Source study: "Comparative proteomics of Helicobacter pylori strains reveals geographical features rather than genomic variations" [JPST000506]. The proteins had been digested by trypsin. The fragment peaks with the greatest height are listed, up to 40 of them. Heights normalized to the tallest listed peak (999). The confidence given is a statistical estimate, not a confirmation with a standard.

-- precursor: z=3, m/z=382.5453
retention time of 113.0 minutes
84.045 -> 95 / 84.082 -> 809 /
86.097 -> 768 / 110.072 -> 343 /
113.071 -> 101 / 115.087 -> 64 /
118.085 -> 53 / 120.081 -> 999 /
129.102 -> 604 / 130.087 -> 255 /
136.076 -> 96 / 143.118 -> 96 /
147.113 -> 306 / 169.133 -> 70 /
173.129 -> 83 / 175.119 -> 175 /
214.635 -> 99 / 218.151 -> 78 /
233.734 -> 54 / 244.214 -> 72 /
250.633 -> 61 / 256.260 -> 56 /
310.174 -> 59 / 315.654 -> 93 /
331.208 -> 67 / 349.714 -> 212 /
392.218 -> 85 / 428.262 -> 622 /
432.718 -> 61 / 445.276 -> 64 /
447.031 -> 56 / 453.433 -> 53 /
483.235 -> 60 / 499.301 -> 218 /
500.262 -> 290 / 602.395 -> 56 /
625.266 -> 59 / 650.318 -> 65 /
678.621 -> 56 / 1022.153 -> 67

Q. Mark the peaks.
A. 84.082 (immonium K-17) | 110.072 (immonium H) | 120.081 (immonium F) | 136.076 (immonium Y) | 175.119 (y1) | 214.635 (y4^2+) | 250.633 (b4^2+) | 315.654 (b5-17^2+) | 331.208 (y3) | 392.218 (y7^2+) | 428.262 (y4) | 483.235 (b4-17) | 499.301 (y5) | 500.262 (b4)

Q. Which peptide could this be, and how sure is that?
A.
#1 KYAHFAPVGR (confidence 99%)